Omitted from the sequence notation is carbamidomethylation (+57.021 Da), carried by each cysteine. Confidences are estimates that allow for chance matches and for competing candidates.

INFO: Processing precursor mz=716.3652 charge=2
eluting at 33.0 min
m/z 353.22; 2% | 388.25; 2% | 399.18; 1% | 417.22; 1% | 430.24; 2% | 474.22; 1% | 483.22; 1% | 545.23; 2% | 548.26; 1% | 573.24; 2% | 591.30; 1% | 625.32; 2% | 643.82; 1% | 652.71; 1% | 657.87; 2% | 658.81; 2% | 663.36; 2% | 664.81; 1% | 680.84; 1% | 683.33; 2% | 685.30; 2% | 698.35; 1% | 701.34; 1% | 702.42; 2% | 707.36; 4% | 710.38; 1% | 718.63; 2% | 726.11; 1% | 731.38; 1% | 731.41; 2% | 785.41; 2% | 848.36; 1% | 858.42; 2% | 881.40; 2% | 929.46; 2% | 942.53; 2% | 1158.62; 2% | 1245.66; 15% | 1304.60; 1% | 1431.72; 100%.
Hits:
1. ADSGIEKLDDLAGK: 0.99
Molecular formula: C60H102N16O24 | Calculated mass: 1430.7253 Da | Precursor mass error: -6.6 ppm | Share of listed intensity explained: 76% | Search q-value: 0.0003 | Residues the ladder does not order: G4-E6, L8-D9, L11-K14
Labelled peaks: y4 388.25 | y7 731.41 | y8++ 430.24 | y11 1158.62 | y12 1245.66 | y13++ 680.84 | b6 573.24 | b7 701.34 | b9 929.46 | b7-H2O 683.33 | precursor-H2O++ 707.36 | precursor 1431.72

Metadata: enzyme=trypsin.